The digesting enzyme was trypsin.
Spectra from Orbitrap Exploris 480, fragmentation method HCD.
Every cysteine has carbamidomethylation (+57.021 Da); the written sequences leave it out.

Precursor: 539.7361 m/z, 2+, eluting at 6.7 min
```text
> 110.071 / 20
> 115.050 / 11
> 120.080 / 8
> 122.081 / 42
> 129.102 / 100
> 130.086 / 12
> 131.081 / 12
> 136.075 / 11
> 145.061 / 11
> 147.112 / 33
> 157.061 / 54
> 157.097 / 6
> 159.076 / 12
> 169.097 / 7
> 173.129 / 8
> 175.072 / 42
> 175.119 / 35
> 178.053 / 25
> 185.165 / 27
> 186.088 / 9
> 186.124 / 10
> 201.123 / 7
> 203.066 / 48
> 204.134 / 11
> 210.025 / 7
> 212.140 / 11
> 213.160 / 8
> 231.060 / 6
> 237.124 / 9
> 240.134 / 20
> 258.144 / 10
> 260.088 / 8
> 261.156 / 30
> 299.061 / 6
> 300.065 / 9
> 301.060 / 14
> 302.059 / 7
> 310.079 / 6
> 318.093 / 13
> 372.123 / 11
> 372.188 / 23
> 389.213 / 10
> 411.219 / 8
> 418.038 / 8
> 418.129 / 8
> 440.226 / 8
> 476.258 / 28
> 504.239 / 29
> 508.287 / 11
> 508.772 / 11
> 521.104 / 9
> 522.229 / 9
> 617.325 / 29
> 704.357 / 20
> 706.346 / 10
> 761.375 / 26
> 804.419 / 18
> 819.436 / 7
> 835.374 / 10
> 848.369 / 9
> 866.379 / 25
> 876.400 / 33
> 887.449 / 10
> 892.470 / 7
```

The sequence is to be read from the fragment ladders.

The precursor ion (m/z 539.7361, charge 2+) has a neutral mass of 1077.458 Da.

y ladder as read from the C-terminus, with water plus a proton (19.018) as the base:
y1 147.112: +128.094 = K
y2 204.134: +57.022 = G
y3 261.156: +57.022 = G
y4 389.213: +128.057 = Q
y5 504.239: +115.026 = D
y6 617.325: +113.086 = L/I
y7 704.357: +87.032 = S
y8 761.375: +57.018 = G
y9 876.400: +115.025 = D
Step from the last y ion to MH+: 202.06 = a gap consistent with A + M, or D + S

b series (read from the N-terminus; start 1.007, a proton):
b2 203.066: +202.059 = a gap consistent with A + M, or D + S
b3 318.093: +115.027 = D

Combined: {202.059}DGSLDQGGK. These steps give only the mass of each gap. L is written for L/I.

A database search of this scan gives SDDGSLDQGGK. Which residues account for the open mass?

202.059 = SD (calculated 202.059)
Peptide mass: 1077.457 Da (calculated).

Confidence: 0.99
Fragment ions: 129.10 -> y1-H2O, 130.09 -> y1-NH3, 147.11 -> y1, 175.07 -> a2, 186.12 -> y2-H2O, 203.07 -> b2, 204.13 -> y2, 240.13 -> GSL-H2O internal, 258.14 -> GSL internal, 260.09 -> DGS internal, 261.16 -> y3, 318.09 -> b3, 372.19 -> y4-NH3, 389.21 -> y4, 504.24 -> y5, 617.33 -> y6, 704.36 -> y7, 761.38 -> y8, 876.40 -> y9